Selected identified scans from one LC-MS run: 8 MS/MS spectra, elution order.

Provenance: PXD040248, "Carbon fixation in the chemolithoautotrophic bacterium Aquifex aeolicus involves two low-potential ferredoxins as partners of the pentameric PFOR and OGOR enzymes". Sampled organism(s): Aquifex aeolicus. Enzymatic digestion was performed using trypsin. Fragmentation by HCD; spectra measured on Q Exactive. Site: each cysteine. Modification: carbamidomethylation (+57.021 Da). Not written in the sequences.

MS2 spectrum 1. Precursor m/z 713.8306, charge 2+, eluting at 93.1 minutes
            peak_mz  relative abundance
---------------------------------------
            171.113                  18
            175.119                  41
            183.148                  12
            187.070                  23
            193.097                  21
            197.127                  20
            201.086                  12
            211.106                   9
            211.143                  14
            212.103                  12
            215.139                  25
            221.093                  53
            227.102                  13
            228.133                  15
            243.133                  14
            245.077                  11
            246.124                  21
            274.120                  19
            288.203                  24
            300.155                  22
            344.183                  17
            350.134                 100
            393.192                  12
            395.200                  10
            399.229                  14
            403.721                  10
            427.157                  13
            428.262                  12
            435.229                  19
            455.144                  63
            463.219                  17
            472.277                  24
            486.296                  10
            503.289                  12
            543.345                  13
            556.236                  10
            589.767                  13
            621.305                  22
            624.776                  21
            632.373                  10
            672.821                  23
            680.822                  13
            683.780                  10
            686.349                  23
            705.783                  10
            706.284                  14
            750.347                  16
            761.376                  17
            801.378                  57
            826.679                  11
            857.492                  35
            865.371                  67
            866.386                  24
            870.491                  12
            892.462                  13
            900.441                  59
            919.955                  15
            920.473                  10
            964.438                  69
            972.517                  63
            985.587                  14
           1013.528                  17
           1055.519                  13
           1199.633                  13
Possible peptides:
- YGEIVDEEVAM(ox)R | 0.99
Protein's organism: Aquifex aeolicus
Marked peaks:
m/z 175.119: y1 +R
m/z 393.192: y3 +AM(ox)
m/z 621.305: y5 +EV
m/z 750.347: y6 +E
m/z 865.371: y7 +D
m/z 964.438: y8 +V
m/z 221.093: b2 +YG
m/z 350.134: b3 +E
m/z 463.219: b4 +I
m/z 428.262: y4-CH4SO
m/z 686.349: y6-CH4SO
m/z 801.378: y7-CH4SO
m/z 900.441: y8-CH4SO
m/z 1013.528: y9-CH4SO
m/z 193.097: a2
m/z 300.155: int. GEI

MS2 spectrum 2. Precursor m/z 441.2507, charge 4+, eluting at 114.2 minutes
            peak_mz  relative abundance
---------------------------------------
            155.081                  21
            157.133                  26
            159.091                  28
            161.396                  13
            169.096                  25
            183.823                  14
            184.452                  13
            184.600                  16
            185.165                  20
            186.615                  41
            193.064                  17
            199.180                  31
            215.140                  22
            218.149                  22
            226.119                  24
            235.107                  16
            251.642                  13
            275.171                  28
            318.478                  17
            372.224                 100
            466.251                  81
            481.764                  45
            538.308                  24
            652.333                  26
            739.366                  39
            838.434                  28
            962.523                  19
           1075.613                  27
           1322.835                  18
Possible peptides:
- IINIHHSFLPAFPGAK | 0.90
Protein's organism: Aquifex aeolicus
Marked peaks:
m/z 218.149: y2 +AK
m/z 275.171: y3 +G
m/z 372.224: y4 +P
m/z 186.615: y4(2+)
m/z 962.523: b8
m/z 481.764: b8(2+)
m/z 1075.613: b9 +L
m/z 538.308: b9(2+)
m/z 199.180: a2
m/z 155.081: int. PG
m/z 169.096: int. PA
m/z 226.119: int. PGA
m/z 235.107: int. SF

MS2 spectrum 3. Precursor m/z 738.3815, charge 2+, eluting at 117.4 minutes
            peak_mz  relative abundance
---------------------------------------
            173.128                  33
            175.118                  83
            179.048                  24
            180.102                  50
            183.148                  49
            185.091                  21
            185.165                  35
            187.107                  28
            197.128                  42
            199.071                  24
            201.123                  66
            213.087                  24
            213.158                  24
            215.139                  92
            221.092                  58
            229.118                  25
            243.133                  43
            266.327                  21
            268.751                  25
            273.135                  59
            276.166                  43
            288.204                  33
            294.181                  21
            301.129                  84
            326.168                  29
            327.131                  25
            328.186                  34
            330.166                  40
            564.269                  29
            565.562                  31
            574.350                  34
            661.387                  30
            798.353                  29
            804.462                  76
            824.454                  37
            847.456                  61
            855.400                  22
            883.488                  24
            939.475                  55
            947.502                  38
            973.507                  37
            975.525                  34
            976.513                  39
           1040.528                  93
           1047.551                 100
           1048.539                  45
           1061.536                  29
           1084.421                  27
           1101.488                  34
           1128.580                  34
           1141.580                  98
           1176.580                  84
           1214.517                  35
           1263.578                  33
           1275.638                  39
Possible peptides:
- YGLTTDYSSLGGLK at M+1 | 0.90
- TVEVAEGILSAGSSR | 0.05
Protein's organism: Aquifex aeolicus
Marked peaks for the leading candidate:
m/z 574.350: y6
m/z 661.387: y7 +S
m/z 824.454: y8 +Y
m/z 939.475: y9 +D
m/z 1040.528: y10 +T
m/z 1141.580: y11 +T
m/z 221.092: b2 +YG
m/z 1101.488: b10

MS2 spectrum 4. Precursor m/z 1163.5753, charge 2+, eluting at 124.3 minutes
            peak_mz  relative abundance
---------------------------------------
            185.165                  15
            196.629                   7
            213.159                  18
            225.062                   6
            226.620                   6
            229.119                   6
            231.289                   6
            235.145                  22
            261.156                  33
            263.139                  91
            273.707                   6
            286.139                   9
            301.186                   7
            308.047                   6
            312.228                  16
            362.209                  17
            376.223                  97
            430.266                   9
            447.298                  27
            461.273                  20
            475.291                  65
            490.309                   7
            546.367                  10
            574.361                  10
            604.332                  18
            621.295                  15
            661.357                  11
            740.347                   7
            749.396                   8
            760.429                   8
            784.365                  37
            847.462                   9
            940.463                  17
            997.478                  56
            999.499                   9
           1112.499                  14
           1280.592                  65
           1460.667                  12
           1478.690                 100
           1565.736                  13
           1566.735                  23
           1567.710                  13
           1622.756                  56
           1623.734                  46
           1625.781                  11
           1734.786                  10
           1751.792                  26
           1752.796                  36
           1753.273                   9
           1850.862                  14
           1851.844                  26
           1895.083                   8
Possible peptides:
- YVLVVEGSPTPADGGVYCTVGGK at M+1 | 0.99
Protein's organism: Aquifex aeolicus
Marked peaks:
m/z 261.156: y3 +GGK
m/z 461.273: y5 +TV
m/z 621.295: y6 +C
m/z 784.365: y7 +Y
m/z 940.463: y9 +GV
m/z 997.478: y10 +G
m/z 1112.499: y11 +D
m/z 1280.592: y13 +PA
m/z 1478.690: y15 +PT
m/z 1565.736: y16 +S
m/z 1622.756: y17 +G
m/z 1751.792: y18 +E
m/z 1850.862: y19 +V
m/z 263.139: b2 +YV
m/z 376.223: b3 +L
m/z 475.291: b4 +V
m/z 574.361: b5 +V
m/z 760.429: b7 +EG
m/z 847.462: b8 +S
m/z 1460.667: y15-H2O
m/z 1734.786: y18-NH3
m/z 235.145: a2
m/z 447.298: a4
m/z 546.367: a5
m/z 185.165: int. VL-CO
m/z 213.159: int. VL
m/z 229.119: int. VE
m/z 286.139: int. VEG
m/z 312.228: int. VLV
m/z 1566.735: y16+i
m/z 1752.796: y18+i

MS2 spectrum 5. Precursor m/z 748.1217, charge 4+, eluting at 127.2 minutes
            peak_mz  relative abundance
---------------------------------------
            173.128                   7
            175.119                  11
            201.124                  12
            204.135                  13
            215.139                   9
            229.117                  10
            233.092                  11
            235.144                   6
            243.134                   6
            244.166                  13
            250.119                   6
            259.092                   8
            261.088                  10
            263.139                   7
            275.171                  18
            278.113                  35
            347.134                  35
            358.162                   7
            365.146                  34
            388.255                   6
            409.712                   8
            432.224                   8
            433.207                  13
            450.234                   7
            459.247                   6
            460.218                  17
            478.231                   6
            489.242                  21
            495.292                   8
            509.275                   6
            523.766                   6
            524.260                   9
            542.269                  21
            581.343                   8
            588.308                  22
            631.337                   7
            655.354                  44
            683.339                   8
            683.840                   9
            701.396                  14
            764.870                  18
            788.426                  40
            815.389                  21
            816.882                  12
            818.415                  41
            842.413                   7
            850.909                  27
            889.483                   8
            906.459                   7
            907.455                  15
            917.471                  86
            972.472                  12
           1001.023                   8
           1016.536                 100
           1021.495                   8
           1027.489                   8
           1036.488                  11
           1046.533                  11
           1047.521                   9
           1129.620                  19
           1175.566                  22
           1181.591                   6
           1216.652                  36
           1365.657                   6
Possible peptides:
- RSPNSLYVEELATYSEKDQFDQIAGK at M+1 | 0.99
Protein's organism: Aquifex aeolicus
Marked peaks:
m/z 204.135: y2 +GK
m/z 275.171: y3 +A
m/z 388.255: y4 +I
m/z 631.337: y6 +DQ
m/z 906.459: y8 +QF
m/z 1021.495: y9 +D
m/z 1365.657: y12 +SEK
m/z 683.339: y12(2+)
m/z 764.870: y13(2+) +Y
m/z 815.389: y14(2+) +T
m/z 850.909: y15(2+) +A
m/z 907.455: y16(2+) +L
m/z 1036.488: y18(2+) +EE
m/z 542.269: b5
m/z 655.354: b6 +L
m/z 818.415: b7 +Y
m/z 409.712: b7(2+)
m/z 917.471: b8 +V
m/z 459.247: b8(2+)
m/z 1046.533: b9 +E
m/z 523.766: b9(2+)
m/z 1175.566: b10 +E
m/z 1027.489: y18-H2O(2+)
m/z 524.260: b5-H2O
m/z 450.234: b8-H2O(2+)
m/z 889.483: a8
m/z 173.128: int. SL-CO
m/z 201.124: int. SL
m/z 215.139: int. EL-CO
m/z 229.117: int. VE
m/z 235.144: int. YV-CO
m/z 243.134: int. EL
m/z 259.092: int. EE
m/z 263.139: int. YV
m/z 358.162: int. VEE
m/z 478.231: int. NSLY
m/z 683.840: y12(2+)+i

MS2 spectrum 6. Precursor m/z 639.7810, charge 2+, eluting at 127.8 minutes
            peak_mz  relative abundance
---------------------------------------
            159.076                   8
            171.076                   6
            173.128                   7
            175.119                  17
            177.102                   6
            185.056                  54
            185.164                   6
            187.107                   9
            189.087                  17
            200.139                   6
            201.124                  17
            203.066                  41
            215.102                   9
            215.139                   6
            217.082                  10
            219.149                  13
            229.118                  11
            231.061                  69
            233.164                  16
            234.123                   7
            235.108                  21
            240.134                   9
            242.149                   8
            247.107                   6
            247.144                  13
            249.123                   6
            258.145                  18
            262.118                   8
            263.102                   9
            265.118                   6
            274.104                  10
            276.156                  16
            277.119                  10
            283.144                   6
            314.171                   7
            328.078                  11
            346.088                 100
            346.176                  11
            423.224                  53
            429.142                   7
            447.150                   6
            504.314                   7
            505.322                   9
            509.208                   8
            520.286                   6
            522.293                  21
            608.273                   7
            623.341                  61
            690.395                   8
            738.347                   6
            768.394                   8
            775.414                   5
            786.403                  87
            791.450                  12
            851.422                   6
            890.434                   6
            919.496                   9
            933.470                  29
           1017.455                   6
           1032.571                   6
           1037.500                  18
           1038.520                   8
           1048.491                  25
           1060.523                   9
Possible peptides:
- DDDFYTVFEK | 0.99
Protein's organism: Aquifex aeolicus
Marked peaks:
m/z 276.156: y2 +EK
m/z 423.224: y3 +F
m/z 522.293: y4 +V
m/z 623.341: y5 +T
m/z 786.403: y6 +Y
m/z 933.470: y7 +F
m/z 1048.491: y8 +D
m/z 231.061: b2 +DD
m/z 346.088: b3 +D
m/z 258.145: y2-H2O
m/z 768.394: y6-H2O
m/z 328.078: b3-H2O
m/z 203.066: a2
m/z 173.128: int. TV-CO
m/z 201.124: int. TV
m/z 219.149: int. VF-CO
m/z 235.108: int. DF-CO
m/z 247.107: int. YT-H2O
m/z 247.144: int. VF
m/z 249.123: int. FE-CO
m/z 263.102: int. DF
m/z 265.118: int. YT
m/z 277.119: int. FE

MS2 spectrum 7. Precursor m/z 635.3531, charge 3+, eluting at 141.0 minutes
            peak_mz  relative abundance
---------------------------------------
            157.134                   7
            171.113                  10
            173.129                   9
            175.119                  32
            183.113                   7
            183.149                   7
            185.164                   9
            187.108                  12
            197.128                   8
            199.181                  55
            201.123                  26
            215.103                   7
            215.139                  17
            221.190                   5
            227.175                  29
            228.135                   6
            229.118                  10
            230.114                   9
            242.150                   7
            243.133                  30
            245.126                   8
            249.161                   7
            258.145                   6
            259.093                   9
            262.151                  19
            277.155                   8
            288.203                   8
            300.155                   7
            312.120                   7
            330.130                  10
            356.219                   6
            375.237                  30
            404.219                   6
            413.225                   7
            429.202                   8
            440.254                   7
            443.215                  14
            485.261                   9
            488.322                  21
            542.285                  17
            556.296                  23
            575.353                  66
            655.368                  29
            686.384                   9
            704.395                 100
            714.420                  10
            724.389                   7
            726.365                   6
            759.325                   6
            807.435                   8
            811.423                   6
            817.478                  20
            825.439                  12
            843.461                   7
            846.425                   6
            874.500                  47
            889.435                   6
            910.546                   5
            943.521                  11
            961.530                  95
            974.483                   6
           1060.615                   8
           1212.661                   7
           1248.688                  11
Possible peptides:
- IIEEAVSTVSGIESIISR at M+1 | 0.99
Protein's organism: Aquifex aeolicus
Marked peaks:
m/z 175.119: y1 +R
m/z 262.151: y2 +S
m/z 375.237: y3 +I
m/z 488.322: y4 +I
m/z 575.353: y5 +S
m/z 704.395: y6 +E
m/z 817.478: y7 +I
m/z 874.500: y8 +G
m/z 961.530: y9 +S
m/z 1060.615: y10 +V
m/z 1248.688: y12 +ST
m/z 227.175: b2 +II
m/z 356.219: b3 +E
m/z 485.261: b4 +E
m/z 556.296: b5 +A
m/z 655.368: b6 +V
m/z 843.461: b8 +ST
m/z 245.126: y2-NH3
m/z 686.384: y6-H2O
m/z 943.521: y9-H2O
m/z 724.389: b7-H2O
m/z 825.439: b8-H2O
m/z 199.181: a2
m/z 171.113: int. AV
m/z 173.129: int. TV-CO
m/z 183.113: int. TV-H2O
m/z 187.108: int. VS
m/z 201.123: int. TV
m/z 215.139: int. IE-CO
m/z 243.133: int. IE
m/z 258.145: int. AVS
m/z 259.093: int. EE
m/z 300.155: int. EAV
m/z 312.120: int. EEA-H2O
m/z 330.130: int. EEA
m/z 429.202: int. EEAV
m/z 443.215: int. IEEA

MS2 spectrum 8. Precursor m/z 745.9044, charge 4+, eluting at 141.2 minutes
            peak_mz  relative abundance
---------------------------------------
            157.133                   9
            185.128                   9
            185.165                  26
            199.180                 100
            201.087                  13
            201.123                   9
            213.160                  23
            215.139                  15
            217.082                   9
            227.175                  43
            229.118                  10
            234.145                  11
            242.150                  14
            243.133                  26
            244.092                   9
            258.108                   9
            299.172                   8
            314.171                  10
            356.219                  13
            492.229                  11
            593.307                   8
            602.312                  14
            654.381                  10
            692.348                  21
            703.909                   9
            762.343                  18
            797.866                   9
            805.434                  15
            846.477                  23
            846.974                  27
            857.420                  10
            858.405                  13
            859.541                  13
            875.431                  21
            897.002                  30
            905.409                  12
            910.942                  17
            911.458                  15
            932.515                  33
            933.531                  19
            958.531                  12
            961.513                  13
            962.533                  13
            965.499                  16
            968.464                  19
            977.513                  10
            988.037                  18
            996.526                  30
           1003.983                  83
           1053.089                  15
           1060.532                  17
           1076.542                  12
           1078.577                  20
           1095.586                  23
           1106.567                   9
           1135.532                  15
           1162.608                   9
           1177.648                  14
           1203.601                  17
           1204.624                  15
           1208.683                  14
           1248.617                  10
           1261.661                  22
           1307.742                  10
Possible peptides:
- QDSVFNALLQATGDIVVIHDSARPLATK at M+1 | 0.90
Protein's organism: Aquifex aeolicus
Marked peaks:
m/z 958.531: y9
m/z 1095.586: y10 +H
m/z 1208.683: y11 +I
m/z 1307.742: y12 +V
m/z 654.381: y12(2+)
m/z 703.909: y13(2+) +V
m/z 846.477: y16(2+) +GDI
m/z 897.002: y17(2+) +T
m/z 932.515: y18(2+) +A
m/z 1053.089: y20(2+) +LQ
m/z 244.092: b2 +QD
m/z 762.343: b7
m/z 875.431: b8 +L
m/z 1078.577: y10-NH3
m/z 988.037: y19-NH3(2+)
m/z 857.420: b8-H2O
m/z 858.405: b8-NH3
m/z 1060.532: b20-NH3(2+)
m/z 299.172: int. NAL
m/z 846.974: y16(2+)+i